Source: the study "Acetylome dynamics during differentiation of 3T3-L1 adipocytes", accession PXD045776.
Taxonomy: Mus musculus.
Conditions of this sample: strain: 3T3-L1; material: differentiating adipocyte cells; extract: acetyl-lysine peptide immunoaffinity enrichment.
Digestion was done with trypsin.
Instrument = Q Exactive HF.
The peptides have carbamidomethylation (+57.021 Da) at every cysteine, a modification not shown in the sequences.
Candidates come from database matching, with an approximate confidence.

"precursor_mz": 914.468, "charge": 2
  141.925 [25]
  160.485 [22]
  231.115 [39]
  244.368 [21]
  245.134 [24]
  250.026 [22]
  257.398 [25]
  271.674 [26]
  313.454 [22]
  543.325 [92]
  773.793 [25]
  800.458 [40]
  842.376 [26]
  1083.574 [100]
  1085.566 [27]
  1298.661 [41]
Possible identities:
1. VMLGETNPADSK(+42.01)PGTIR (prob. 90%)
Modifications: acetylation on K12
Calculated mass: 1826.9196 Da
Matched intensity: 54%
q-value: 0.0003
Stretches of unproven order: V1-M2, L3-E5, T6-N7, P8-D10, S11-K12, P13-R17
Marked peaks: 231.12 [b2+] | 543.33 [y5+] | 800.46 [y7+] | 1083.57 [y10+] | 1298.66 [y12+]